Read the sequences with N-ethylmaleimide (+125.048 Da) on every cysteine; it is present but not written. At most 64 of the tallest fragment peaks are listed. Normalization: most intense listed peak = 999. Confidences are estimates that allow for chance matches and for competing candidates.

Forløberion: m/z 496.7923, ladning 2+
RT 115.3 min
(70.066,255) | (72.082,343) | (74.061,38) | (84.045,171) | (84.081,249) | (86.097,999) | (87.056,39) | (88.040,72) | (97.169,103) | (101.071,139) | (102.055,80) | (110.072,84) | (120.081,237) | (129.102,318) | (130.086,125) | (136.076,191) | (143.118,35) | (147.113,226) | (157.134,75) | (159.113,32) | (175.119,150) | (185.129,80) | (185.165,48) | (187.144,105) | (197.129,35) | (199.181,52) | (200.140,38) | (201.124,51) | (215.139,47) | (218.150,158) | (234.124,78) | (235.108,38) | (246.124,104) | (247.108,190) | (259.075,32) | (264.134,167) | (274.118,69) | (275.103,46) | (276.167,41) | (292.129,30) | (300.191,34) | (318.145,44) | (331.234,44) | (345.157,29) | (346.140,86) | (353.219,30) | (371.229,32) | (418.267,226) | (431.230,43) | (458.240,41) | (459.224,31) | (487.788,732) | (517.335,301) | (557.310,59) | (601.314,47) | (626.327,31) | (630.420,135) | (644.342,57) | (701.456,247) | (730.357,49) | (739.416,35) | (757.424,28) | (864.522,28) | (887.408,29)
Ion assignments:
mz,ion
147.11,y1+ +K
218.15,y2+ +A
331.23,y3+ +L
418.27,y4+ +S
517.34,y5+ +V
630.42,y6+ +L
701.46,y7+ +A
864.52,y8+ +Y
292.13,b2+ +QY
129.10,y1-H2O+
130.09,y1-NH3+
200.14,y2-H2O+
201.12,y2-NH3+
274.12,b2-H2O+
275.10,b2-NH3+
345.16,b3-H2O+
346.14,b3-NH3+
458.24,b4-H2O+
459.22,b4-NH3+
557.31,b5-H2O+
644.34,b6-H2O+
757.42,b7-H2O+
101.07,a1+
264.13,a2+
487.79,prec-H2O++
157.13,internal-AL-CO
185.13,internal-AL
235.11,internal-YA
300.19,internal-LVS
371.23,internal-ALVS
72.08,imm. V
84.05,imm. Q-NH3
84.08,imm. K-NH3
86.10,imm. L/I
136.08,imm. Y
Best candidate: QYALVSLAK
How sure: 99%
Molecular formula: C46H77N11O13
Bond coverage: 8 of 8
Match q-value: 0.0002
Species: Drosophila melanogaster
Residues the ladder does not order: none

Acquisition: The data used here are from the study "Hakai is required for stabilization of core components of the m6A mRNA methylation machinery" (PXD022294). Sampled organism(s): Drosophila melanogaster. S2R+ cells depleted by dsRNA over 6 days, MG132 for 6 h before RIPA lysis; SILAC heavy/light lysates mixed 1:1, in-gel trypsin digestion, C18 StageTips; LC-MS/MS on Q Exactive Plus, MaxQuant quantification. Conditions of this sample: strain: S2R+; material: cells; genotype: control knockdown (lacZ dsRNA). Digestion enzyme: trypsin. Mass spectrometer Q Exactive Plus, fragmentation HCD.